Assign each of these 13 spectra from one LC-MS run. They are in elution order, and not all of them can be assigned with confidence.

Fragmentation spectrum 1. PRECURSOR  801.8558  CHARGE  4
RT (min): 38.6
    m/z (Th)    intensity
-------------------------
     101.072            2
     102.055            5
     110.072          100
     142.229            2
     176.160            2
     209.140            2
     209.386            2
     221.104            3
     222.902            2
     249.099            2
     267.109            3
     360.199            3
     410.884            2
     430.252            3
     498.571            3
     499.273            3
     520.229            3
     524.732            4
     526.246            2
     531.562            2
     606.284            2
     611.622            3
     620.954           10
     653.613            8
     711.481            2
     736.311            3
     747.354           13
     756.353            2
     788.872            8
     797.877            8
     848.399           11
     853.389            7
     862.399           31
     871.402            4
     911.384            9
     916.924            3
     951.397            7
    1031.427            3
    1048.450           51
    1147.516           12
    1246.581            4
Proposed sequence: [+229.1629]-AES[+79.9663]GRNHGESQETEHVVPSQSEC[+57.0215]QGR - possible / [+229.1629]-AESGRNHGES[+79.9663]QETEHVVPSQSEC[+57.0215]QGR - unlikely / [+229.1629]-AESGRNHGESQET[+79.9663]EHVVPSQSEC[+57.0215]QGR - unlikely
Annotated peaks for the first candidate: 101.072 = imm(Q), 102.055 = imm(E), 110.072 = imm(H), 249.099 = int(EH-H2O), 267.109 = int(EH), 360.199 = y(3)+, 430.252 = b(2)+, 499.273 = b(3)-H3PO4+, 520.229 = y(4)+, 524.732 = y(9)++, 653.613 = b(15)+++, 736.311 = y(6)+, 747.354 = b(12)-H3PO4++, 797.877 = b(13)-H3PO4++, 862.399 = b(14)-H3PO4++, 911.384 = b(14)++, 951.397 = y(8)+, 1031.427 = y(9)-NH3+, 1048.450 = y(9)+, 1147.516 = y(10)+, 1246.581 = y(11)+

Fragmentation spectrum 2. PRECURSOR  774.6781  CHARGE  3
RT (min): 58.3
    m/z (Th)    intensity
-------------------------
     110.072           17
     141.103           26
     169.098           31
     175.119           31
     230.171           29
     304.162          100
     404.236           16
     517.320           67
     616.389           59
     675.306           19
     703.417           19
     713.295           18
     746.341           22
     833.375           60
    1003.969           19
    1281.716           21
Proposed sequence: [+229.1629]-SSIVSNGS[+79.9663]VDSM[+15.9949]SAAGQDER - possible / [+229.1629]-SSIVSNGSVDS[+79.9663]M[+15.9949]SAAGQDER - possible
Annotated peaks for the first candidate: 175.119 = y(1)+, 230.171 = intact tag, 304.162 = y(2)+, 404.236 = b(2)+, 517.320 = b(3)+, 616.389 = b(4)+, 675.306 = y(6)+, 703.417 = b(5)+, 746.341 = y(7)+, 833.375 = y(8)+

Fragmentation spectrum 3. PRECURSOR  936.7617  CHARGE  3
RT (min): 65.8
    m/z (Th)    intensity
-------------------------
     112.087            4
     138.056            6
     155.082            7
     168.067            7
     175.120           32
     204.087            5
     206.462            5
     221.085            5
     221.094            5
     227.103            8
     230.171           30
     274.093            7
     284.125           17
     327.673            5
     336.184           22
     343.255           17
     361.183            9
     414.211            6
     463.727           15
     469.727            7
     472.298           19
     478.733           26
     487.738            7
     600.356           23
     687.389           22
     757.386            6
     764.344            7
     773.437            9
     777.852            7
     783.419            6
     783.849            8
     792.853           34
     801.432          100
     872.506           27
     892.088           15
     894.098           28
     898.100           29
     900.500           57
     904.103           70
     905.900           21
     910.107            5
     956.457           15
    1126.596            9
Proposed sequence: [+229.1629]-LEQSNVPEGPGSGTGDESS[+79.9663]GPRGER - possible / [+229.1629]-LEQSNVPEGPGSGTGDES[+79.9663]SGPRGER - possible
Annotated peaks for the first candidate: 112.087 = imm(R-NH3), 155.082 = int(GP), 175.120 = y(1)+, 227.103 = int(PE), 230.171 = intact tag, 284.125 = int(PEG), 327.673 = y(6)-NH3++, 336.184 = y(6)++, 343.255 = b(1)+, 361.183 = y(3)+, 414.211 = y(8)-H3PO4++, 472.298 = b(2)+, 478.733 = y(9)-H3PO4++, 600.356 = b(3)+, 687.389 = b(4)+, 764.344 = y(16)-H3PO4++, 773.437 = a(5)+, 783.419 = b(5)-H2O+, 792.853 = y(17)-H3PO4++, 801.432 = b(5)+, 872.506 = a(6)+, 900.500 = b(6)+, 904.103 = precursor-H3PO4+++, 905.900 = y(19)-H3PO4++, 956.457 = y(9)-H3PO4+, 1126.596 = b(8)+

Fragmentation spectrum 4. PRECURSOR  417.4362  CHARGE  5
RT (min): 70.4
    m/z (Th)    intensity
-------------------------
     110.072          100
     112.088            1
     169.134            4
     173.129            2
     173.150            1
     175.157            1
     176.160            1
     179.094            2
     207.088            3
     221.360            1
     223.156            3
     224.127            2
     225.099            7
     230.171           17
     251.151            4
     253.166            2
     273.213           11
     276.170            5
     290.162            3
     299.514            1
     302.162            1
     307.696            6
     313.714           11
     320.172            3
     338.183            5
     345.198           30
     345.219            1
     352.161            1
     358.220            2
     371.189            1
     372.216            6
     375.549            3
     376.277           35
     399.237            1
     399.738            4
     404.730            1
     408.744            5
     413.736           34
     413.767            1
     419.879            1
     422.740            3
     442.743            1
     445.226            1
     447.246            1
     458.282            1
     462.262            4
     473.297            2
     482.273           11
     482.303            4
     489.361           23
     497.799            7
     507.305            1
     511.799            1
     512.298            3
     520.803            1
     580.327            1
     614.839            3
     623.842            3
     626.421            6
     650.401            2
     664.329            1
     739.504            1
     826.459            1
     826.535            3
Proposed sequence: [+229.1629]-DIRET[+79.9663]PVHSLHLK[+229.1629] - confident
Precursor error: +2.6 ppm
Annotated peaks: 110.072 = imm(H), 112.088 = imm(R-NH3), 207.088 = int(HS-H2O), 223.156 = int(LH-CO), 225.099 = int(HS), 230.171 = intact tag, 251.151 = int(LH), 307.696 = b(3)++, 313.714 = y(3)++, 320.172 = int(HSL-H2O), 338.183 = int(HSL), 345.198 = b(1)+, 372.216 = b(4)++, 376.277 = y(1)+, 399.237 = int(IRE), 413.736 = b(5)-H3PO4++, 419.879 = b(8)+++, 458.282 = b(2)+, 462.262 = b(6)-H3PO4++, 473.297 = y(6)-H2O++, 482.303 = y(6)++, 489.361 = y(2)+, 511.799 = b(7)-H3PO4++, 580.327 = y(12)+++, 623.842 = b(9)-H3PO4++, 626.421 = y(3)+, 739.504 = y(4)+, 826.459 = b(5)-H3PO4+, 826.535 = y(5)+

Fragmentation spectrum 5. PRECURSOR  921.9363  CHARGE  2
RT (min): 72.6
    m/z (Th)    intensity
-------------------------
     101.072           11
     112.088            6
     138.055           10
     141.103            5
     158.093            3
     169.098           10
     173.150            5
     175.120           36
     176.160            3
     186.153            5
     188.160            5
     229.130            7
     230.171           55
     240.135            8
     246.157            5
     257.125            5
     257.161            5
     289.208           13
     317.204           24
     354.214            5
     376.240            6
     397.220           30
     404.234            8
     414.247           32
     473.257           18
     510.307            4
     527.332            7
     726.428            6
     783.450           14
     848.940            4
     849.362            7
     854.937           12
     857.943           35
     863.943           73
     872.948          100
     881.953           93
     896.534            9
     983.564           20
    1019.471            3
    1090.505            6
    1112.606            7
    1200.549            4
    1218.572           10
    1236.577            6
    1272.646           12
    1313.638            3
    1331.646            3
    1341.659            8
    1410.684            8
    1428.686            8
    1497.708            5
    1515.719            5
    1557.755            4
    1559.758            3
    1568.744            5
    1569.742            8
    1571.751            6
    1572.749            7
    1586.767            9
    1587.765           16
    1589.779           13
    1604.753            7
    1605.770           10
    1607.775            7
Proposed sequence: [+229.1629]-SSS[+79.9663]C[+57.0215]ESLGAQLPAAR - confident
Precursor error: +1.9 ppm
Annotated peaks: 101.072 = imm(Q), 112.088 = imm(R-NH3), 141.103 = int(PA-CO), 158.093 = y(1)-NH3+, 169.098 = int(PA), 175.120 = y(1)+, 229.130 = y(2)-NH3+, 230.171 = intact tag, 240.135 = int(PAA), 246.157 = y(2)+, 257.125 = int(GAQ), 289.208 = a(1)+, 317.204 = b(1)+, 376.240 = a(2)+, 397.220 = y(4)-NH3+, 404.234 = b(2)+, 414.247 = y(4)+, 473.257 = b(3)-H3PO4+, 510.307 = y(5)-NH3+, 527.332 = y(5)+, 726.428 = y(7)+, 783.450 = y(8)+, 849.362 = b(6)-H3PO4+, 872.948 = precursor-H3PO4++, 896.534 = y(9)+, 983.564 = y(10)+, 1019.471 = b(8)-H3PO4+, 1090.505 = b(9)-H3PO4+, 1112.606 = y(11)+, 1218.572 = b(10)-H3PO4+, 1272.646 = y(12)+, 1331.646 = b(11)-H3PO4+, 1341.659 = y(13)-H3PO4+

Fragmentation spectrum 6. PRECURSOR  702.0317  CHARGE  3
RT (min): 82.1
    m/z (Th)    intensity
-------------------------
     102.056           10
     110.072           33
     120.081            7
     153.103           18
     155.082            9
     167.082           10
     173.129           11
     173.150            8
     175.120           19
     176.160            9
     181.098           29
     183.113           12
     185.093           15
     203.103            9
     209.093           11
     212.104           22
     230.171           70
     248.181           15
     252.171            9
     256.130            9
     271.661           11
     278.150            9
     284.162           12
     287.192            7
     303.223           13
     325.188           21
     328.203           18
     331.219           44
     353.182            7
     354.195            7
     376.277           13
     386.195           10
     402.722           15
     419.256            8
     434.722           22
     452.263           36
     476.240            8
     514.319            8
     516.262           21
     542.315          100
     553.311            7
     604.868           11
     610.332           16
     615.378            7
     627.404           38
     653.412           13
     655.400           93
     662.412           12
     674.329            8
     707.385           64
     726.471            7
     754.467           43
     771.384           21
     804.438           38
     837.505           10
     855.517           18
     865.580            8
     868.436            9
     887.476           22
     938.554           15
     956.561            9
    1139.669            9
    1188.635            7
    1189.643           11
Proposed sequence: [+229.1629]-TPNIVTTVT[+79.9663]PPGTPPM[+15.9949]R - confident
Precursor error: +4.5 ppm
Annotated peaks: 175.120 = y(1)+, 230.171 = intact tag, 256.130 = int(PGT), 303.223 = a(1)+, 325.188 = int(PNI), 331.219 = b(1)+, 353.182 = int(PPGT), 354.195 = y(7)-CH4SO++, 386.195 = y(7)++, 402.722 = y(8)-CH4SO++, 434.722 = y(8)++, 452.263 = y(4)-CH4SO+, 476.240 = y(9)-H3PO4++, 514.319 = a(3)+, 516.262 = y(4)+, 542.315 = b(3)+, 553.311 = y(5)-CH4SO+, 610.332 = y(6)-CH4SO+, 627.404 = a(4)+, 655.400 = b(4)+, 674.329 = y(6)+, 707.385 = y(7)-CH4SO+, 726.471 = a(5)+, 754.467 = b(5)+, 771.384 = y(7)+, 804.438 = y(8)-CH4SO+, 837.505 = b(6)-H2O+, 855.517 = b(6)+, 868.436 = y(8)+, 938.554 = b(7)-H2O+, 956.561 = b(7)+

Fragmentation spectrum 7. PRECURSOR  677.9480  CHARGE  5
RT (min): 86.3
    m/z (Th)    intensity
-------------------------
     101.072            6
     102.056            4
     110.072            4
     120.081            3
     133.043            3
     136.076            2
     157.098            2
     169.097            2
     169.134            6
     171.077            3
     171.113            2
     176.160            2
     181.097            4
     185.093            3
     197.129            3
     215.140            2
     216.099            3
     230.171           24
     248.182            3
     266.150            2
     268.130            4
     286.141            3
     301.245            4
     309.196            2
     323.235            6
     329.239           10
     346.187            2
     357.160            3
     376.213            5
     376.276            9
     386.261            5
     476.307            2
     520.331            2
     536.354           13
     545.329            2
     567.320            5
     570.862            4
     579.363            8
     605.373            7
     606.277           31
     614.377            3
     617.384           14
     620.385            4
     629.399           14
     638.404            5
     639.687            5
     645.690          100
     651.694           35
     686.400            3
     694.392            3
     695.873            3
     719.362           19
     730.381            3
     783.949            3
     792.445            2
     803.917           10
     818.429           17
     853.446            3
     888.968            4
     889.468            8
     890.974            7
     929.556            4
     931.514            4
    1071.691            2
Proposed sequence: [+229.1629]-TC[+57.0215]DIVIEGSQSPTSPVC[+57.0215]SS[+79.9663]PK[+229.1629]PGSK[+229.1629] - confident
Precursor error: +3.6 ppm
Annotated peaks: 101.072 = imm(Q), 102.056 = imm(E), 133.043 = imm(C(cam)), 230.171 = intact tag, 268.130 = int(SPT-H2O), 286.141 = int(SPT), 309.196 = y(4)++, 357.160 = int(PVC[+57.0215]), 376.276 = y(1)+, 520.331 = y(3)+, 536.354 = y(6)++, 570.862 = y(7)-H3PO4++, 606.277 = b(3)+, 614.377 = y(8)-H3PO4++, 617.384 = y(4)+, 694.392 = y(9)-H3PO4++, 719.362 = b(4)+, 818.429 = b(5)+, 931.514 = b(6)+, 1071.691 = y(6)+

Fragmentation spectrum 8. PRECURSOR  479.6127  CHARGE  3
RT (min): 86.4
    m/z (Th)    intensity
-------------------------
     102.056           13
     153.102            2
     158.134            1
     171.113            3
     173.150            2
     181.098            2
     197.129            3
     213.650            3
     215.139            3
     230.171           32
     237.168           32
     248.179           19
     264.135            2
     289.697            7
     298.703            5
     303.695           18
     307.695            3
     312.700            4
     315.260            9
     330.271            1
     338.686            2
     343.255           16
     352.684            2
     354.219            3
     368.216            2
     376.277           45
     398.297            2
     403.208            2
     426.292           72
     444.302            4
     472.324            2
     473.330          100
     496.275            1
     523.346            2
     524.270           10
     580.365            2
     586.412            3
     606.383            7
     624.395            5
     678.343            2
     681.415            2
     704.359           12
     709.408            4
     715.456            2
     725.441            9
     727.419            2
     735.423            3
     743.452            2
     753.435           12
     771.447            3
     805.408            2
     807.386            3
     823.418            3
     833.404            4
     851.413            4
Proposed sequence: [+229.1629]-IT[+79.9663]PTELPK[+229.1629] - confident
Precursor error: +4.8 ppm
Annotated peaks: 102.056 = imm(E), 230.171 = intact tag, 237.168 = y(2)++, 315.260 = a(1)+, 343.255 = b(1)+, 376.277 = y(1)+, 426.292 = b(2)-H3PO4+, 473.330 = y(2)+, 496.275 = a(2)+, 523.346 = b(3)-H3PO4+, 524.270 = b(2)+, 586.412 = y(3)+, 624.395 = b(4)-H3PO4+, 704.359 = b(4)-H2O+, 715.456 = y(4)+, 753.435 = b(5)-H3PO4+, 823.418 = a(5)+, 833.404 = b(5)-H2O+, 851.413 = b(5)+

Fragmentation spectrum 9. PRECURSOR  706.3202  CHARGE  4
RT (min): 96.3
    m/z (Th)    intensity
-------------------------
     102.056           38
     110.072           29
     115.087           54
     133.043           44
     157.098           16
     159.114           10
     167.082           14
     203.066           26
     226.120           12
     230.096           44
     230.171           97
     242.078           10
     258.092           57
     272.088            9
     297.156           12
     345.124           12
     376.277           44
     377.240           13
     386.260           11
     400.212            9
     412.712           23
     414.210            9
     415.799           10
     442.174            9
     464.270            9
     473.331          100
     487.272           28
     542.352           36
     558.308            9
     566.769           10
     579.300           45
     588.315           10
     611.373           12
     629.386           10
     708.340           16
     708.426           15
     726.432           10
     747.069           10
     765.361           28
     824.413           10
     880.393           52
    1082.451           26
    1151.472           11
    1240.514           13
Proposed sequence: [+229.1629]-FSDEGDSDSALDSVSPC[+57.0215]PSS[+79.9663]PK[+229.1629] - confident
Precursor error: +3.9 ppm
Annotated peaks: 102.056 = imm(E), 133.043 = imm(C(cam)), 203.066 = int(SD), 230.096 = int(PC[+57.0215]-CO), 230.171 = intact tag, 258.092 = int(PC[+57.0215]), 345.124 = int(SPC[+57.0215]), 376.277 = y(1)+, 377.240 = b(1)+, 412.712 = y(5)++, 442.174 = int(SPC[+57.0215]P), 464.270 = b(2)+, 473.331 = y(2)+, 542.352 = y(3)-H3PO4+, 579.300 = b(3)+, 629.386 = y(4)-H3PO4+, 708.340 = b(4)+, 726.432 = y(5)-H3PO4+, 765.361 = b(5)+, 824.413 = y(5)+, 880.393 = b(6)+, 1082.451 = b(8)+, 1151.472 = b(9)-H2O+, 1240.514 = b(10)+

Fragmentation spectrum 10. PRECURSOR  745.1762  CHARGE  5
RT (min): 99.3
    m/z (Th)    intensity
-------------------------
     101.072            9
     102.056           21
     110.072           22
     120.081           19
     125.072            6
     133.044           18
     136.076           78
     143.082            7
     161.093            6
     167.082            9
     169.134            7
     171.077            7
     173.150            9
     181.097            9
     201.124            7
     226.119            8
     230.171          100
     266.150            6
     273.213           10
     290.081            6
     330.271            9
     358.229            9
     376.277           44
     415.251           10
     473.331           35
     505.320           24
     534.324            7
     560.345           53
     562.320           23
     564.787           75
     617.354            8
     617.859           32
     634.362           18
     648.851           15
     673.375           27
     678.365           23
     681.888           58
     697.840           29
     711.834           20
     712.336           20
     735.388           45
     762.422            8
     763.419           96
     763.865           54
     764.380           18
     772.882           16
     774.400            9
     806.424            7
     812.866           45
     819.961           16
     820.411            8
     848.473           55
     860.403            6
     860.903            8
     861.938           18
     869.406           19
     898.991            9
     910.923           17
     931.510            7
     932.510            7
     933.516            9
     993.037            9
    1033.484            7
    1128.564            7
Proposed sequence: [+229.1629]-QGFPDRES[+79.9663]PVSDLTSTGLYQDK[+229.1629]QEEK[+229.1629] - confident
Precursor error: -1.2 ppm
Annotated peaks: 101.072 = imm(Q), 102.056 = imm(E), 120.081 = imm(F), 136.076 = imm(Y), 230.171 = intact tag, 358.229 = b(1)+, 376.277 = y(1)+, 415.251 = b(2)+, 505.320 = y(2)+, 534.324 = a(3)+, 560.345 = y(5)++, 562.320 = b(3)+, 564.787 = b(8)-H3PO4++, 617.859 = y(6)++, 634.362 = y(3)+, 673.375 = y(7)-NH3++, 681.888 = y(7)++, 711.834 = b(10)++, 712.336 = b(10)++ M+1, 762.422 = y(4)+, 763.419 = y(8)++, 774.400 = b(5)+, 812.866 = b(12)++, 819.961 = y(9)++, 848.473 = y(10)++, 860.403 = b(13)-H2O++, 860.903 = b(13)-NH3++, 869.406 = b(13)++, 898.991 = y(11)++, 910.923 = b(14)-H2O++, 933.516 = y(12)-H2O++, 993.037 = y(13)++, 1033.484 = b(17)-H2O++, 1128.564 = b(8)-H3PO4+

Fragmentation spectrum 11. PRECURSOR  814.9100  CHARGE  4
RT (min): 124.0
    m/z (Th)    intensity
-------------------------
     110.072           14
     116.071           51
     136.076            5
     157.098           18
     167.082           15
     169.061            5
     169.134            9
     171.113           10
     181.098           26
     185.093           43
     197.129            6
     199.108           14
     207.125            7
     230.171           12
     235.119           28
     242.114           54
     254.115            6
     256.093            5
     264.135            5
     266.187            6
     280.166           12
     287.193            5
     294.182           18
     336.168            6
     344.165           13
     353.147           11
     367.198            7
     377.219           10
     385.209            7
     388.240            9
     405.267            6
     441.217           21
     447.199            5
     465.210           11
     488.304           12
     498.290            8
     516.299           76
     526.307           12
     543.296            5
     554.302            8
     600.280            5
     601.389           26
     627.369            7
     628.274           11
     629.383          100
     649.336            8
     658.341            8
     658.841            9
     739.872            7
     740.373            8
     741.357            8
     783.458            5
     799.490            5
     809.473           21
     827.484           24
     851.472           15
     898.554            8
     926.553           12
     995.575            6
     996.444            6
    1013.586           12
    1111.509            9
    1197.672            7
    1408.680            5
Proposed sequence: [+229.1629]-GTQLPTVSPSPPVM[+15.9949]IPTVPHTEYIEGS[+79.9663]P - probable
Precursor error: +4.0 ppm
Annotated peaks: 110.072 = imm(H), 116.071 = y(1)+, 136.076 = imm(Y), 169.134 = int(PV-CO), 171.113 = int(PT-CO), 181.098 = int(PT-H2O), 185.093 = y(2)-H3PO4+, 197.129 = int(PV), 199.108 = int(PT), 207.125 = int(PH-CO), 230.171 = intact tag, 235.119 = int(PH), 242.114 = y(3)-H3PO4+, 287.193 = b(1)+, 294.182 = int(PPV), 336.168 = int(PHT), 344.165 = int(PVM[+15.9949]), 385.209 = int(PTVS), 388.240 = b(2)+, 441.217 = int(PPVM[+15.9949]), 465.210 = int(PHTE), 488.304 = a(3)+, 498.290 = b(3)-H2O+, 516.299 = b(3)+, 554.302 = int(PPVM[+15.9949]I), 601.389 = a(4)+, 628.274 = int(PHTEY), 629.383 = b(4)+, 741.357 = int(PHTEYI), 799.490 = a(6)+, 809.473 = b(6)-H2O+, 827.484 = b(6)+, 898.554 = a(7)+, 926.553 = b(7)+, 995.575 = b(8)-H2O+, 1013.586 = b(8)+, 1111.509 = y(10)-H3PO4+, 1197.672 = b(10)+, 1408.680 = y(13)-H3PO4+

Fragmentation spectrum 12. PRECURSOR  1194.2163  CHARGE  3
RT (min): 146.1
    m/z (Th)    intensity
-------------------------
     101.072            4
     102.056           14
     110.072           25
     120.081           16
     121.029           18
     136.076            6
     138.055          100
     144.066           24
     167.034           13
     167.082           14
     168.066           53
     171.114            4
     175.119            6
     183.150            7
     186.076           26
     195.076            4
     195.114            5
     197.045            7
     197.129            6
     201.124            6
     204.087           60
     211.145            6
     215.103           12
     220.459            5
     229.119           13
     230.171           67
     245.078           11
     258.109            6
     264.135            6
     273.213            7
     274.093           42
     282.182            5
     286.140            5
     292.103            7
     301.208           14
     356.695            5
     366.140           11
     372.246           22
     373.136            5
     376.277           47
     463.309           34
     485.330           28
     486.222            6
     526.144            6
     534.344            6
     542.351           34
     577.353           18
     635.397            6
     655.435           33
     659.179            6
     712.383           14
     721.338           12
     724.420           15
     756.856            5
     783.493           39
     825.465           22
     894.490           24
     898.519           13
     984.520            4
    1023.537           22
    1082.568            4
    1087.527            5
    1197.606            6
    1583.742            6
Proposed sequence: [+229.1629]-AALGLQDS[+79.9663]DDEDAAVDIDEQIESM[+15.9949]FNSK[+229.1629] - confident
Precursor error: +1.5 ppm
Annotated peaks: 101.072 = imm(Q), 102.056 = imm(E), 120.081 = imm(F), 230.171 = intact tag, 258.109 = int(DAA), 273.213 = a(1)+, 286.140 = int(AVD), 301.208 = b(1)+, 372.246 = b(2)+, 373.136 = int(DEQ), 376.277 = y(1)+, 463.309 = y(2)+, 485.330 = b(3)+, 486.222 = int(IDEQ), 542.351 = b(4)+, 577.353 = y(3)+, 655.435 = b(5)+, 724.420 = y(4)+, 783.493 = b(6)+, 894.490 = y(6)-CH4SO+, 898.519 = b(7)+, 1023.537 = y(7)-CH4SO+, 1082.568 = b(9)-H3PO4+, 1087.527 = y(7)+, 1197.606 = b(10)-H3PO4+, 1583.742 = b(14)-H3PO4+

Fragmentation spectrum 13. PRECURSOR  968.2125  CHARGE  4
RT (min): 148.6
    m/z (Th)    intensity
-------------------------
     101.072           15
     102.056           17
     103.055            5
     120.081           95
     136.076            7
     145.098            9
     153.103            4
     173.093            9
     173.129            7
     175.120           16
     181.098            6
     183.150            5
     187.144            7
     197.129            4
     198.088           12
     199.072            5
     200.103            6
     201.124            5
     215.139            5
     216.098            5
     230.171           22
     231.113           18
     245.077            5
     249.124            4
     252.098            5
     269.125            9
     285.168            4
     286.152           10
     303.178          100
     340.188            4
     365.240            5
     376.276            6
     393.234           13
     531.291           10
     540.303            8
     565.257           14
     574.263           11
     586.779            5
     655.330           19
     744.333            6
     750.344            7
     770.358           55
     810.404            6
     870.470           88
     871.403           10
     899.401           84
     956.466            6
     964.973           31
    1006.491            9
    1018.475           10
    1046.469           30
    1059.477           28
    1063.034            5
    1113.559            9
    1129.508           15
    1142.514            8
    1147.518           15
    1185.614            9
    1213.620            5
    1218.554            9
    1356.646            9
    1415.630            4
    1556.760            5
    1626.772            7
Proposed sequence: [+229.1629]-YFDDEFTAQSITIT[+79.9663]PPDRYDSLDPLELDQR - confident
Precursor error: +7.4 ppm
Annotated peaks: 101.072 = imm(Q), 102.056 = imm(E), 120.081 = imm(F), 136.076 = imm(Y), 145.098 = int(TA-CO), 173.093 = int(TA), 173.129 = int(SI-CO), 175.120 = y(1)+, 187.144 = int(IT-CO), 197.129 = int(IT-H2O), 198.088 = int(QS-H2O), 200.103 = int(AQ), 201.124 = int(SI), 215.139 = int(IT), 216.098 = int(QS), 230.171 = intact tag, 231.113 = int(FT-H2O), 245.077 = int(DE), 249.124 = int(FT), 285.168 = y(2)-H2O+, 286.152 = y(2)-NH3+, 303.178 = y(2)+, 340.188 = int(PLE), 365.240 = a(1)+, 393.234 = b(1)+, 531.291 = y(4)+, 540.303 = b(2)+, 655.330 = b(3)+, 744.333 = int(PPDRYD), 770.358 = b(4)+, 810.404 = y(13)++, 870.470 = y(7)+, 871.403 = a(5)+, 899.401 = b(5)+, 956.466 = y(16)-NH3++, 964.973 = y(16)++, 1006.491 = y(17)-H3PO4++, 1018.475 = a(6)+, 1046.469 = b(6)+, 1063.034 = y(18)-H3PO4++, 1113.559 = y(19)-H3PO4++, 1129.508 = b(7)-H2O+, 1147.518 = b(7)+, 1185.614 = y(10)+, 1213.620 = y(21)-H3PO4++, 1218.554 = b(8)+, 1415.630 = b(10)-H2O+, 1556.760 = b(25)-H3PO4++

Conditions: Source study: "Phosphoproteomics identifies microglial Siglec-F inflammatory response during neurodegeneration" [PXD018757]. The sample originates from Mus musculus. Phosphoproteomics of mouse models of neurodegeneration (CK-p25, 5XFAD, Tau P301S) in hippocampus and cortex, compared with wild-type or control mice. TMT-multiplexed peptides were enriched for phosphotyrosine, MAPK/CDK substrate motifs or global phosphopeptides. Recorded for this sample: method: TMT labelled, phosphopeptide enrichment, LC-MS/MS. Protease: trypsin. The fragments were produced by HCD.